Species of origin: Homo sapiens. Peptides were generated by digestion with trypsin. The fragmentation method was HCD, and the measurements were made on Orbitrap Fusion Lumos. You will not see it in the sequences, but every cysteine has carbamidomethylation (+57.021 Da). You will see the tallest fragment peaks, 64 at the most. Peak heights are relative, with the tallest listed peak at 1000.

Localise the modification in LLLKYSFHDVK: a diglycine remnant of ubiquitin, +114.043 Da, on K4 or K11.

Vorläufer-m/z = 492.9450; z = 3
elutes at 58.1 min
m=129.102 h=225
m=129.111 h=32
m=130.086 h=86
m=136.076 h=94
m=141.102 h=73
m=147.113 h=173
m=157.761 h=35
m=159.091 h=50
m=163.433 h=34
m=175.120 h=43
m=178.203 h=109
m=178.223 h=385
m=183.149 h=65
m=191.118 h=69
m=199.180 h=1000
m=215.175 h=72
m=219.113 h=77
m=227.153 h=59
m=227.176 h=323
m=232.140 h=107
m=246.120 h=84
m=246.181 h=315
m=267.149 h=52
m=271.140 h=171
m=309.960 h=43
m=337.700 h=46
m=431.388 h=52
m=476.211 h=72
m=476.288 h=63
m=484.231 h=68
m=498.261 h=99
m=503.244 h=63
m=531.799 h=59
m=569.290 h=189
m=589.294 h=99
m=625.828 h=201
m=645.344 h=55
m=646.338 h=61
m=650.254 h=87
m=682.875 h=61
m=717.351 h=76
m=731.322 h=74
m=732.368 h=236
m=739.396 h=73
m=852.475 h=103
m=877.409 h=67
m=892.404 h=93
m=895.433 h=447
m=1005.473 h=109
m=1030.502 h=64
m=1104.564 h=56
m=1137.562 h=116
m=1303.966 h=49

Site: K4. Peptide: LLLK(gg)YSFHDVK. Fits K4, not K11: y2 at 246.181, y6 at 732.368 and y7 at 895.433.

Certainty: 99%
Ions assigned:
- y1-H2O, 129.102
- y1-NH3, 130.086
- immonium Y, 136.076
- y1, 147.113
- a2, 199.180
- b2, 227.176
- y2, 246.181
- y4, 498.261
- y8++, 569.290
- y9++, 625.828
- y5, 645.344
- y6, 732.368
- y7-H2O, 877.409
- y7, 895.433
- y8, 1137.562